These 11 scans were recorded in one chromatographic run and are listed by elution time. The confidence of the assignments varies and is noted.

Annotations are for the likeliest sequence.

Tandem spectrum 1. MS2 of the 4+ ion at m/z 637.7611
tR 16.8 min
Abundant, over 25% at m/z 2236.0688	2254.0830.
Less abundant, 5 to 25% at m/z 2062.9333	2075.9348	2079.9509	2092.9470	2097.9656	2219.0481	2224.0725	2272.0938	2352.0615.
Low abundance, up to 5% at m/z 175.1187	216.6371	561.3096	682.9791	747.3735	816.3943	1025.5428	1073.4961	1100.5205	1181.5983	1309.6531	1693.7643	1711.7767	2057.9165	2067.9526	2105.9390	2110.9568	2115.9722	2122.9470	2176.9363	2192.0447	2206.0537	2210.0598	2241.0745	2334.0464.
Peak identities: 175.1187 y(1) | 216.6371 y(3)++ | 561.3096 y(4) | 747.3735 y(6) | 816.3943 y(7)-H3PO4 | 1073.4961 y(9)-H3PO4 | 1025.5428 b(6)-H3PO4
Peptide: [+304.2071]-T[+79.9663]HSREQSS[+79.9663]QES[+79.9663]GEETRR
How sure: 0.25
Next best: [+304.2071]-T[+79.9663]HSREQS[+79.9663]SQES[+79.9663]GEETRR (confidence 0.25); [+304.2071]-THS[+79.9663]REQSS[+79.9663]QES[+79.9663]GEETRR (confidence 0.10); [+304.2071]-THS[+79.9663]REQS[+79.9663]SQES[+79.9663]GEETRR (confidence 0.10)
Precursor neutral mass: 2547.015 Da

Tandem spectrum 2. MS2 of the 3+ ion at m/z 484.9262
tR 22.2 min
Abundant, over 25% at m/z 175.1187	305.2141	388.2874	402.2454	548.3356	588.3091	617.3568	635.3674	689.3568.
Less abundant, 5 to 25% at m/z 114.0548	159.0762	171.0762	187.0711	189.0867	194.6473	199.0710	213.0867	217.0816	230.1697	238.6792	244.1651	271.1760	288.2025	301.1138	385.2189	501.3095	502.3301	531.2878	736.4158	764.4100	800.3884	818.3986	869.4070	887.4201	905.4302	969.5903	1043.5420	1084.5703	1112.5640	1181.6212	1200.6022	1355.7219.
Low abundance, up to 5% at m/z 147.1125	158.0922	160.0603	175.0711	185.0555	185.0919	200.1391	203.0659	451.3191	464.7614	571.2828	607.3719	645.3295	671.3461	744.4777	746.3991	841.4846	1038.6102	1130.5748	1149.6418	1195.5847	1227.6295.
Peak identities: 175.1187 y(1) | 288.2025 y(2) | 402.2454 y(3) | 531.2878 y(4) | 588.3091 y(5) | 689.3568 y(6) | 818.3986 y(7) | 905.4302 y(8) | 548.3356 b(2) | 635.3674 b(3) | 764.4100 b(4) | 158.0922 y(1)-NH3 | 271.1760 y(2)-NH3 | 385.2189 y(3)-NH3 | 571.2828 y(5)-NH3 | 671.3461 y(6)-H2O | 800.3884 y(7)-H2O | 887.4201 y(8)-H2O | 617.3568 b(3)-H2O | 746.3991 b(4)-H2O | 607.3719 a(3) | 736.4158 a(4) | 159.0762 TG internal | 175.0711 DS-CO internal | 185.0555 DS-H2O internal | 187.0711 GE internal | 189.0867 SE-CO internal | 199.0710 SE-H2O internal | 203.0659 DS internal | 217.0816 SE internal | 301.1138 GEN internal | 305.2141 intact tag
Peptide: K[+304.2071]DSETGENIR
How sure: 0.98
Mods: a TMTpro tag on K1; Formula: C53[13C]7H102N16[15N]2O23; Matched intensity: 70%; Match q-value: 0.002; Precursor neutral mass: 1451.757 Da; Residues whose order the peaks leave open: K1-D2

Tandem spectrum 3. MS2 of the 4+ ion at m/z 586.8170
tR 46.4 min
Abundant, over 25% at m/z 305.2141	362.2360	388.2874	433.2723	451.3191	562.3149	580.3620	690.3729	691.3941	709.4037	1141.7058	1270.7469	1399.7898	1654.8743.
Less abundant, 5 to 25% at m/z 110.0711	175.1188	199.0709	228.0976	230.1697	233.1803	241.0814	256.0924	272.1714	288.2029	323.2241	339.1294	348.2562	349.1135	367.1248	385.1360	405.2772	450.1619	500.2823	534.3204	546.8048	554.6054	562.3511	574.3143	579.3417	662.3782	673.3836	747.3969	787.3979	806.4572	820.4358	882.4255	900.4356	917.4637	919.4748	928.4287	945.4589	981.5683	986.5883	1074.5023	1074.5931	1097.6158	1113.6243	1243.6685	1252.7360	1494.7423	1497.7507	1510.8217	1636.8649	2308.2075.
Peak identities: 451.3191 y(1) | 580.3620 y(2) | 709.4037 y(3) | 1141.7058 y(4) | 1270.7469 y(5) | 1399.7898 y(6) | 1654.8743 y(9) | 362.2360 b(1) | 433.2723 b(2) | 562.3149 b(3) | 690.3729 b(4) | 747.3969 b(5) | 945.4589 b(7) | 1074.5023 b(8) | 562.3511 y(2)-H2O | 691.3941 y(3)-H2O | 1252.7360 y(5)-H2O | 1510.8217 y(7)-H2O | 1636.8649 y(9)-H2O | 928.4287 b(7)-NH3 | 405.2772 a(2) | 534.3204 a(3) | 662.3782 a(4) | 917.4637 a(7) | 199.0709 S[-18.0106]E internal | 256.0924 GS[-18.0106]E internal | 385.1360 GS[-18.0106]EE internal | 820.4358 EEEK[+304.2071] internal | 305.2141 intact tag
Peptide: [+304.2071]-GAEQGS[-18.0106]EEEK[+304.2071]EEK[+304.2071]
How sure: 0.75
Next best: [+304.2071]-GAEQGSE[-18.0106]EEK[+304.2071]EEK[+304.2071] (confidence 0.10)
Precursor neutral mass: 2343.239 Da

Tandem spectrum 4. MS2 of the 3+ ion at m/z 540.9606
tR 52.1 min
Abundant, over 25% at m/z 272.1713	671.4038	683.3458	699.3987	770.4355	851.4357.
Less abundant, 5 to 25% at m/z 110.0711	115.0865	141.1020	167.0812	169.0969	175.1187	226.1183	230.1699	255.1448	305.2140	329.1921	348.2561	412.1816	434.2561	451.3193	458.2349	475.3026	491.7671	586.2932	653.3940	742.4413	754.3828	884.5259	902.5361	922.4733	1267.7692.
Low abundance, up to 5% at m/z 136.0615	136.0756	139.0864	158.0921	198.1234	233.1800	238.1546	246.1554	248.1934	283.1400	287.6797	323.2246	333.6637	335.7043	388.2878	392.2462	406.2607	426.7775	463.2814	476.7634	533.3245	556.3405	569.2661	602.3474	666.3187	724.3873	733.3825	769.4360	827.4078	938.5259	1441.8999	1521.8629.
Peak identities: 175.1187 y(1) | 272.1713 y(2) | 458.2349 y(4) | 586.2932 y(5) | 683.3458 y(6) | 754.3828 y(7) | 851.4357 y(8) | 922.4733 y(9) | 434.2561 b(1) | 533.3245 b(2) | 602.3474 b(3) | 699.3987 b(4) | 770.4355 b(5) | 938.5259 b(7) | 158.0921 y(1)-NH3 | 255.1448 y(2)-NH3 | 569.2661 y(5)-NH3 | 666.3187 y(6)-NH3 | 333.6637 y(6)-NH3++ | 406.2607 a(1) | 671.4038 a(4) | 742.4413 a(5) | 139.0864 S[-18.0106]P-CO internal | 141.1020 VS[-18.0106]-CO internal | 167.0812 S[-18.0106]P internal | 169.0969 VS[-18.0106] internal | 198.1234 PQ-CO internal | 226.1183 PQ internal | 283.1400 PQG internal | 412.1816 PQGE internal | 305.2140 intact tag
Peptide: [+304.2071]-EVS[-18.0106]PAPAPQGEPR
How sure: 0.85
Mods: a TMTpro tag on the N-terminus and dehydration on S3; Formula: C65[13C]7H114N18[15N]2O22; Matched intensity: 75%; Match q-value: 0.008; Precursor neutral mass: 1619.860 Da; Residues whose order the peaks leave open: G10-E11

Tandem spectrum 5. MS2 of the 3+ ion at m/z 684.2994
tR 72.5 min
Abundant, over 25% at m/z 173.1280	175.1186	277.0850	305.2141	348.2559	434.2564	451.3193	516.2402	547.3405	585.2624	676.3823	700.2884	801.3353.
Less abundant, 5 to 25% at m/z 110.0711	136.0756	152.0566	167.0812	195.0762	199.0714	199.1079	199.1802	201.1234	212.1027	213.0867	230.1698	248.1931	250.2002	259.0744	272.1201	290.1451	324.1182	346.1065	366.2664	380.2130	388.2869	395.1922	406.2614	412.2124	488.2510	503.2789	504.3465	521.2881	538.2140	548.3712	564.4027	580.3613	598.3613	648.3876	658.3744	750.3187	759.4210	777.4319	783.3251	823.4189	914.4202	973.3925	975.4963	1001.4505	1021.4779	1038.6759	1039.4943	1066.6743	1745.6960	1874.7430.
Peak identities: 175.1186 y(1) | 290.1451 y(2) | 516.2402 y(4) | 434.2564 b(1) | 547.3405 b(2) | 676.3823 b(3) | 823.4189 b(4) | 1039.4943 b(6) | 585.2624 y(5)-H3PO4 | 700.2884 y(6)-H3PO4 | 801.3353 y(7)-H3PO4 | 914.4202 y(8)-H3PO4 | 1001.4505 y(9)-H3PO4 | 658.3744 b(3)-H2O | 759.4210 b(4)-CH4SO | 975.4963 b(6)-CH4SO | 1021.4779 b(6)-H2O | 406.2614 a(1) | 648.3876 a(3) | 173.1280 SL-CO internal | 201.1234 SL internal | 259.0744 EM[+15.9949]-H2O internal | 277.0850 EM[+15.9949] internal | 305.2141 intact tag
Peptide: [+304.2071]-ELEM[+15.9949]ESLTDS[+79.9663]PEDR
How sure: 0.99
Mods: a TMTpro tag on the N-terminus, oxidation on M4 and phosphorylation on S10; Formula: C74[13C]7H133N18[15N]2O37PS; Matched intensity: 55%; Precursor neutral mass: 2049.876 Da; Cleavage: one end was not made by the enzyme; Residues whose order the peaks leave open: E5-S6, L7-S10, P11-E12

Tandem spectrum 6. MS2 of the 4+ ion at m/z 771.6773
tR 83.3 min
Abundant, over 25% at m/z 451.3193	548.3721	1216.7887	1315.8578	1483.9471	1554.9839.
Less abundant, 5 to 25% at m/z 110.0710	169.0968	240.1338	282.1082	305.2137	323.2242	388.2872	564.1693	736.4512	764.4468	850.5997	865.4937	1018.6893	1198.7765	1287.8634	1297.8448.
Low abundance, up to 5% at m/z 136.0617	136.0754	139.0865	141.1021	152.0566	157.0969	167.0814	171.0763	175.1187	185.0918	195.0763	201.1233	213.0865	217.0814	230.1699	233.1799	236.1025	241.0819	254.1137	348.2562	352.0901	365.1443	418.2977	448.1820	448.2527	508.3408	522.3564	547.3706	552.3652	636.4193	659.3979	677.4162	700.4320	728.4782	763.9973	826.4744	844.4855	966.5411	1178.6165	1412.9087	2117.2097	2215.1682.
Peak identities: 451.3193 y(1) | 548.3721 y(2) | 677.4162 y(3) | 764.4468 y(4) | 865.4937 y(5) | 966.5411 y(6) | 1178.6165 y(8) | 418.2977 b(1) | 850.5997 b(2) | 1018.6893 b(4) | 1216.7887 b(6) | 1315.8578 b(7) | 1412.9087 b(8) | 1483.9471 b(9) | 1554.9839 b(10) | 659.3979 y(3)-H2O | 1198.7765 b(6)-H2O | 1297.8448 b(7)-H2O | 1287.8634 a(7) | 141.1021 PA-CO internal | 157.0969 PS-CO internal | 167.0814 PS-H2O internal | 169.0968 PA internal | 185.0918 PS internal | 201.1233 TV internal | 213.0865 PD internal | 217.0814 DT internal | 240.1338 PAA internal | 352.0901 PSS[+79.9663] internal | 564.1693 PSS[+79.9663]PD internal | 305.2137 intact tag
Peptide: [+304.2071]-LK[+304.2071]PAPTVPAAPSS[+79.9663]PDTTSEPK[+304.2071]
How sure: 0.80
Next best: [+304.2071]-LK[+304.2071]PAPTVPAAPS[+79.9663]SPDTTSEPK[+304.2071] (confidence 0.20)
Precursor neutral mass: 3082.680 Da

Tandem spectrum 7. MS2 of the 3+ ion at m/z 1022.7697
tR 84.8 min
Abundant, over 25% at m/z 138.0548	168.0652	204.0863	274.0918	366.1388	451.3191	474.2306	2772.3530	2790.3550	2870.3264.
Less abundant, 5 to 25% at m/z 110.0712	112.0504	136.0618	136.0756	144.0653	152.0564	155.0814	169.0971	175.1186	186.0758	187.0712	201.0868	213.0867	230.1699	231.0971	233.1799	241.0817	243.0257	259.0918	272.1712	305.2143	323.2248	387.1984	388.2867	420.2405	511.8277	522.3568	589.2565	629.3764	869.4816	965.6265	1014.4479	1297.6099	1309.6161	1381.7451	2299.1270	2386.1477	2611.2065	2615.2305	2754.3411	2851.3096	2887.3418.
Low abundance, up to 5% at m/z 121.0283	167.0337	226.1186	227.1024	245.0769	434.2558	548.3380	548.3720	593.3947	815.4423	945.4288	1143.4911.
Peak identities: 175.1186 y(1) | 387.1984 y(3) | 474.2306 y(4) | 589.2565 y(5) | 945.4288 y(9) | 420.2405 b(1) | 965.6265 b(3) | 511.8277 b(4)++ | 1014.4479 y(10)-H3PO4 | 1143.4911 y(11)-H3PO4 | 305.2143 intact tag
Peptide: [+304.2071]-DLK[+304.2071]GPS[+79.9663]S[+79.9663]QEDES[+79.9663]GGIEDSPDR
How sure: 0.80
Precursor neutral mass: 3065.287 Da

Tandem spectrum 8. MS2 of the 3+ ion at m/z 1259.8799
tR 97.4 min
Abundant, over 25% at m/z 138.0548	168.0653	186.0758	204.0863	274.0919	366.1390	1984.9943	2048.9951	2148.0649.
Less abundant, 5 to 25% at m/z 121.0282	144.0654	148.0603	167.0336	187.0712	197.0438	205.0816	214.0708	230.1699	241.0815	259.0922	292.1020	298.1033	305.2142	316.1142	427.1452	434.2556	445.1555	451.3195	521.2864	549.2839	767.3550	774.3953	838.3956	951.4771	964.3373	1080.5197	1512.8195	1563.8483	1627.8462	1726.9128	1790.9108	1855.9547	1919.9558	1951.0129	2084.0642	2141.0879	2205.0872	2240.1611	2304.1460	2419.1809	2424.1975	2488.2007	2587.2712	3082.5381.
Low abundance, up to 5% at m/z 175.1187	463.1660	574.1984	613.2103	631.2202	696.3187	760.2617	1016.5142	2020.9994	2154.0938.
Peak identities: 148.0603 y(1) | 463.1660 y(4) | 964.3373 y(9) | 434.2556 b(1) | 549.2839 b(2) | 696.3187 b(3) | 767.3550 b(4) | 838.3956 b(5) | 951.4771 b(6) | 1080.5197 b(7) | 1512.8195 b(8) | 1627.8462 b(9) | 1790.9108 b(10) | 1919.9558 b(11) | 2048.9951 b(12) | 2148.0649 b(13) | 2205.0872 b(14) | 2304.1460 b(15) | 2419.1809 b(16) | 259.0922 y(2)-H2O | 316.1142 y(3)-H2O | 445.1555 y(4)-H2O | 574.1984 y(5)-H2O | 760.2617 y(7)-H2O | 774.3953 b(5)-CH4SO | 1016.5142 b(7)-CH4SO | 1563.8483 b(9)-CH4SO | 1726.9128 b(10)-CH4SO | 1855.9547 b(11)-CH4SO | 1984.9943 b(12)-CH4SO | 2084.0642 b(13)-CH4SO | 2141.0879 b(14)-CH4SO | 2240.1611 b(15)-CH4SO | 2488.2007 b(17)-H3PO4 | 2587.2712 b(18)-H3PO4 | 521.2864 a(2) | 2020.9994 a(12) | 305.2142 intact tag
Peptide: [+304.2071]-EDM[+15.9949]AALEK[+304.2071]DYEEVGVDS[+79.9663]VEGEGEEEGEE
How sure: 0.99
Mods: a TMTpro tag on the N-terminus, oxidation on M3, a TMTpro tag on K8 and phosphorylation on S17; Formula: C141[13C]14H240N31[15N]4O69PS; Matched intensity: 47%; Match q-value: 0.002; Precursor neutral mass: 3776.618 Da; Cleavage: one end was not made by the enzyme; Residues whose order the peaks leave open: S17-E19, G20-E24, E25-E27

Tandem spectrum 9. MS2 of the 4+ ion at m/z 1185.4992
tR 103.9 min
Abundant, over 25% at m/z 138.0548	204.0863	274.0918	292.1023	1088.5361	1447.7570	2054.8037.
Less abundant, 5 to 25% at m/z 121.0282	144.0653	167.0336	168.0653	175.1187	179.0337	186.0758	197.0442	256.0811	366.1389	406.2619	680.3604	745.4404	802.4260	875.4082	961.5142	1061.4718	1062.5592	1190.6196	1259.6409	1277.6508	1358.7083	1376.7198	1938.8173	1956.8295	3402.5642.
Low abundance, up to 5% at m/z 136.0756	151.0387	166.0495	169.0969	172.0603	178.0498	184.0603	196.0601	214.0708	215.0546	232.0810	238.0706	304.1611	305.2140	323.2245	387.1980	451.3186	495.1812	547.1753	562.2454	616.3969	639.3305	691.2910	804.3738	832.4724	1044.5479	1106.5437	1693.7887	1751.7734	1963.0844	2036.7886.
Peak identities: 175.1187 y(1) | 406.2619 b(1) | 616.3969 b(3) | 745.4404 b(4) | 1190.6196 b(9) | 1277.6508 b(10) | 1376.7198 b(11) | 1259.6409 b(10)-H2O | 1358.7083 b(11)-H2O | 305.2140 intact tag
Peptide: [+304.2071]-TLPEGAETSSVC[+57.0215]EISSHVC[+57.0215]ES[+79.9663]FFMS[+79.9663]PENTQEC[+57.0215]EQPIR selected as M+2
How sure: 0.10
Next best: [+304.2071]-TLPEGAETSSVC[+57.0215]EISS[+79.9663]HVC[+57.0215]ESFFMS[+79.9663]PENTQEC[+57.0215]EQPIR selected as M+2 (confidence 0.10); [+304.2071]-TLPEGAETSSVC[+57.0215]EIS[+79.9663]SHVC[+57.0215]ESFFMS[+79.9663]PENTQEC[+57.0215]EQPIR selected as M+2 (confidence 0.10); [+304.2071]-TLPEGAETSSVC[+57.0215]EISSHVC[+57.0215]ESFFMS[+79.9663]PENT[+79.9663]QEC[+57.0215]EQPIR selected as M+2 (confidence 0.10)
Precursor neutral mass: 4737.968 Da (M+2 peak)

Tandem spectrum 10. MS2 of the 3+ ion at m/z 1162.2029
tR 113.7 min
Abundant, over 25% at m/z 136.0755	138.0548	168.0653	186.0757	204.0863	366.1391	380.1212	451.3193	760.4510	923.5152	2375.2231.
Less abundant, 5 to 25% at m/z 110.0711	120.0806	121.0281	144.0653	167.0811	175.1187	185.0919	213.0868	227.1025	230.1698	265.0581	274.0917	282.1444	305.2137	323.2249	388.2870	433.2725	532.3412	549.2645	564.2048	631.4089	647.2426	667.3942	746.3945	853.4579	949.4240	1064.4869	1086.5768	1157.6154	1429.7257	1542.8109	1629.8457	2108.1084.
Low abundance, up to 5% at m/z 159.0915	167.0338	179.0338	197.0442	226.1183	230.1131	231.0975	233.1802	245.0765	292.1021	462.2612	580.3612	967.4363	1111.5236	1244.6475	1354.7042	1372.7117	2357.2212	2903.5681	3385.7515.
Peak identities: 380.1212 y(3) | 564.2048 y(5) | 433.2725 b(1) | 532.3412 b(2) | 631.4089 b(3) | 760.4510 b(4) | 923.5152 b(5) | 1086.5768 b(6) | 1157.6154 b(7) | 1244.6475 b(8) | 1372.7117 b(9) | 1429.7257 b(10) | 1542.8109 b(11) | 1629.8457 b(12) | 2108.1084 b(17) | 185.0919 y(2)-H3PO4 | 265.0581 y(2)-H2O | 282.1444 y(3)-H3PO4 | 647.2426 y(6)-H3PO4 | 1354.7042 b(9)-H2O | 2375.2231 b(20)-H3PO4 | 226.1183 PGA internal | 136.0755 Y immonium | 305.2137 intact tag
Peptide: [+304.2071]-QVVEYYASQGISPGAPRPST[+79.9663]PAVT[+79.9663]PSPS[+79.9663]P
How sure: 0.45
Next best: [+304.2071]-QVVEYYASQGISPGAPRPS[+79.9663]TPAVT[+79.9663]PSPS[+79.9663]P (confidence 0.35); [+304.2071]-QVVEYYASQGISPGAPRPST[+79.9663]PAVTPS[+79.9663]PS[+79.9663]P (confidence 0.05); [+304.2071]-QVVEYYASQGISPGAPRPS[+79.9663]TPAVTPS[+79.9663]PS[+79.9663]P (confidence 0.05)
Precursor neutral mass: 3483.587 Da

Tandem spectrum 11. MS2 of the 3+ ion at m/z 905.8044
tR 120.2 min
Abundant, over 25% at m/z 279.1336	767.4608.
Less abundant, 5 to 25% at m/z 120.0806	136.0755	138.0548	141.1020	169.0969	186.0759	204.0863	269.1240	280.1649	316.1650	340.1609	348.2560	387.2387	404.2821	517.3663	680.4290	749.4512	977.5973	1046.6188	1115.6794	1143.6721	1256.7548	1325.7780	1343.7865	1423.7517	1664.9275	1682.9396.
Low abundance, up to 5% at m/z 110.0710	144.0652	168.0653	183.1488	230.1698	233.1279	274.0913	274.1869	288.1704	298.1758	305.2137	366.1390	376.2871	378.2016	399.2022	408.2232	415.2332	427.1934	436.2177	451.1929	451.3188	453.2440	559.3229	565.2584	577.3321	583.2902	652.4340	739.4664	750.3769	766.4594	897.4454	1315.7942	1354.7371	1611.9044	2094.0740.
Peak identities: 279.1336 y(2) | 378.2016 y(3) | 404.2821 b(1) | 517.3663 b(2) | 680.4290 b(3) | 767.4608 b(4) | 977.5973 b(6) | 1354.7371 b(9) | 749.4512 b(4)-H2O | 1046.6188 b(7)-H3PO4 | 1143.6721 b(8)-H3PO4 | 1256.7548 b(9)-H3PO4 | 1343.7865 b(10)-H3PO4 | 1423.7517 b(10)-H2O | 1611.9044 b(13)-H3PO4 | 1682.9396 b(14)-H3PO4 | 376.2871 a(1) | 652.4340 a(3) | 739.4664 a(4) | 141.1020 PA-CO internal | 169.0969 PA internal | 269.1240 PGN internal | 280.1649 SPI-H2O internal | 298.1758 SPI internal | 316.1650 PAF internal | 340.1609 PGNA internal | 415.2332 PAFV internal | 453.2440 PGNAL internal | 120.0806 F immonium | 136.0755 Y immonium | 305.2137 intact tag
Peptide: [+304.2071]-VLYSPIS[+79.9663]PLSPGNALEPAFVPY
How sure: 0.99
Mods: a TMTpro tag on the N-terminus and phosphorylation on S7; Formula: C120[13C]7H193N24[15N]2O37P; Matched intensity: 73%; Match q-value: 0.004; Precursor neutral mass: 2714.391 Da; Cleavage: one end was not made by the enzyme; Residues whose order the peaks leave open: P5-I6, S7-L9, S10-F19, P21-Y22

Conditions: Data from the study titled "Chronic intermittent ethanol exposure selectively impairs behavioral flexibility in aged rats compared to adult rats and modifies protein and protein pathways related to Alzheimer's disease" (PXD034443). The specimen is from Rattus norvegicus. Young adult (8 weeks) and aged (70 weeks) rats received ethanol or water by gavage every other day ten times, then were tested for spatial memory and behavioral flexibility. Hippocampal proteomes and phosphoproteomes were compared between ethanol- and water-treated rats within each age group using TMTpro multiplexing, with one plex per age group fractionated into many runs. Experimental condition: material: hippocampus; time: aged (70 weeks old at start); extract: phosphopeptide enrichment; tmt mix: ethanol gavage and water gavage rats; fraction: 11. The protein sample was treated with trypsin for digestion. Mass spectrometer used: Q Exactive HF.